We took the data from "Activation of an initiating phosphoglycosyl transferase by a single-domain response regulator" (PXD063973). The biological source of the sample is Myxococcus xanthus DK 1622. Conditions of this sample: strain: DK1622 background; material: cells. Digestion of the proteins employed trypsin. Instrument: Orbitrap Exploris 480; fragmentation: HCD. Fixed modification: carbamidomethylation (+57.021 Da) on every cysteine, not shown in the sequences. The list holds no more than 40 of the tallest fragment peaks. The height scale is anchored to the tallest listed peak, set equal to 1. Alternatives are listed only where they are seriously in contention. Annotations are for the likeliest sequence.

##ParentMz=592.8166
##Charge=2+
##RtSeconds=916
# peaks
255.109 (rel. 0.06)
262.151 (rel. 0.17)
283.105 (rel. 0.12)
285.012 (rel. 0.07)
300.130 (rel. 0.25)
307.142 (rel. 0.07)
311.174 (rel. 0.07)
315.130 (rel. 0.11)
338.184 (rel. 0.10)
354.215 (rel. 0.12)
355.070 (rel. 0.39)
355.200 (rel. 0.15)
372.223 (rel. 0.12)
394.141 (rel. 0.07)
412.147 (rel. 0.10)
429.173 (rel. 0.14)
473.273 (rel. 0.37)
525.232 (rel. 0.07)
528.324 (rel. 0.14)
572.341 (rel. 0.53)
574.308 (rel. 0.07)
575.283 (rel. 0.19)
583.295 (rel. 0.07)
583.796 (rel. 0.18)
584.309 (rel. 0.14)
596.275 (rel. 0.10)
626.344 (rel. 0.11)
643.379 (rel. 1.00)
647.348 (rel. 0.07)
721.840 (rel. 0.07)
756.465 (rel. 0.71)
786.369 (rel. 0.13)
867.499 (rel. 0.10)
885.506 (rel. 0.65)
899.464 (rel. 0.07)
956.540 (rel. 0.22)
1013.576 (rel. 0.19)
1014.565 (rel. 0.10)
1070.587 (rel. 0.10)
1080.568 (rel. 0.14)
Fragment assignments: y(3) +QPK at 372.22; y(4) +T at 473.27; y(5) +V at 572.34; y(6) +A at 643.38; y(7) +L at 756.47; y(8) +E at 885.51; y(9) +A at 956.54; y(11) +GG at 1070.59; b(4) at 300.13; b(5) +E at 429.17; y(3)-H2O at 354.22; y(3)-NH3 at 355.20; y(8)-H2O at 867.50; b(4)-NH3 at 283.11; b(5)-NH3 at 412.15; b(6)-NH3 at 525.23; b(7)-NH3 at 596.28; parent-NH3 2+ at 584.31; int GGAE at 315.13
First choice: NGGAELAVTQPK (99%)
Chemical formula: C50H85N15O18 | Precursor mass error: -0.9 ppm | Intensity explained: 67% | Bonds covered: 8 of 11 | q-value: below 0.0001 | Observed mass: 1183.619 Da | Order not fixed by the main ion series: Q10-K12